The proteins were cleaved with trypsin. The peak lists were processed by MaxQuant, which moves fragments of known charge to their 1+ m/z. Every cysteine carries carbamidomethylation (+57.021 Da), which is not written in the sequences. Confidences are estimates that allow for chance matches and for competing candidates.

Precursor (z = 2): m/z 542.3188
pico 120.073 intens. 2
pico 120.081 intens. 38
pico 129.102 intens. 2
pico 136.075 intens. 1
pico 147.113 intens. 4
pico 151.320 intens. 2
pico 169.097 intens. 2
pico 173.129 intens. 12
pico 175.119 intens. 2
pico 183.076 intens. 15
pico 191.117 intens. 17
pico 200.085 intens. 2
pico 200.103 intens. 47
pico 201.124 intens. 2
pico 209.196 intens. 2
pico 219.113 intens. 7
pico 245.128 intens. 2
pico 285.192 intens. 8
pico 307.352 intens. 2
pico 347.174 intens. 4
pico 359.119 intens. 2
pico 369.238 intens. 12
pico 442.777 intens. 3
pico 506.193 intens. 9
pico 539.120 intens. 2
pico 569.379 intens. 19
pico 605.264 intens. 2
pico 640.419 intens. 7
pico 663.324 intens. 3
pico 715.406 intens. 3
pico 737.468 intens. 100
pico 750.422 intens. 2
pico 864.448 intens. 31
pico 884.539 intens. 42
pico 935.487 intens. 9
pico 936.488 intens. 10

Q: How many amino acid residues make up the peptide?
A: 10 residues long.

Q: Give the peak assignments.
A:
175.119  y1 +R
569.379  y5
285.192  y5(2+)
640.419  y6 +A
737.468  y7 +P
369.238  y7(2+)
884.539  y8 +F
442.777  y8(2+)
200.103  b2 +AQ
347.174  b3 +F
183.076  b2-NH3
169.097  int PA
245.128  int FP
120.081  immonium F

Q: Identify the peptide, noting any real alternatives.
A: AQFPAPLLAR (99%)

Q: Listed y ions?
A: y1, y5, y6, y7 and y8.